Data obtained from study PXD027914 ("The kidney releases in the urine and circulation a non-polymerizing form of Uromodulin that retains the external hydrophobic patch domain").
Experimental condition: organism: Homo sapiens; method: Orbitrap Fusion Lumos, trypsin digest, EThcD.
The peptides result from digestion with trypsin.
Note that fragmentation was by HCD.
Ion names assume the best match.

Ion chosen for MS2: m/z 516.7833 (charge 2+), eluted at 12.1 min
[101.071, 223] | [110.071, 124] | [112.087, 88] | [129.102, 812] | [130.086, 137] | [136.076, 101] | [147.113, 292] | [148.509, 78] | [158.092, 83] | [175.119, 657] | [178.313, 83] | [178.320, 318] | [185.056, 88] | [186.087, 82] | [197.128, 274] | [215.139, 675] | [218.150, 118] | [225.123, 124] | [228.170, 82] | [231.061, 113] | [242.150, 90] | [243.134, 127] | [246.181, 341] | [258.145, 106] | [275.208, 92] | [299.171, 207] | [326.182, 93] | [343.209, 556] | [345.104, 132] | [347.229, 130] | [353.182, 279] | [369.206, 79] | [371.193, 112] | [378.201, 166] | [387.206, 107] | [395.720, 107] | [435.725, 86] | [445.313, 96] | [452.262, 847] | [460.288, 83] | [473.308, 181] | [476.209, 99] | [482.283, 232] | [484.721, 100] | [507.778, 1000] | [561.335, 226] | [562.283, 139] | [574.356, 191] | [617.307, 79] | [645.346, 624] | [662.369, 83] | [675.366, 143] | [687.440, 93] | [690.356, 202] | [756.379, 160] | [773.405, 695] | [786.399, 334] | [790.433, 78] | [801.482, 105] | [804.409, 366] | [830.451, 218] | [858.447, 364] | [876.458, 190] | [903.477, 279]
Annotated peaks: {"imm. Q": 101.071, "imm. R-NH3": 112.087, "imm. Y": 136.076, "y1-NH3": 158.092, "y1": 175.119, "a2": 215.139, "b2-H2O": 225.123, "int. IQ": 242.150, "b2": 243.134, "y3-NH3": 326.182, "y3": 343.209, "b3-H2O": 353.182, "b3": 371.193, "y6-NH3^2": 387.206, "y6^2": 395.720, "y7^2": 452.262, "y4-NH3": 482.283, "precursor-H2O^2": 507.778, "y5-NH3": 645.346, "y5": 662.369, "b5": 690.356, "y6-NH3": 773.405, "y6": 790.433, "a7": 830.451, "b7": 858.447}
Best candidate: EIQYRPAR
Conf.: 95%
PTMs: none
Molecular formula: C45H73N15O13
Monoisotopic mass: 1031.5512 Da
Precursor error: +0.8 ppm
Bond coverage: 5 of 7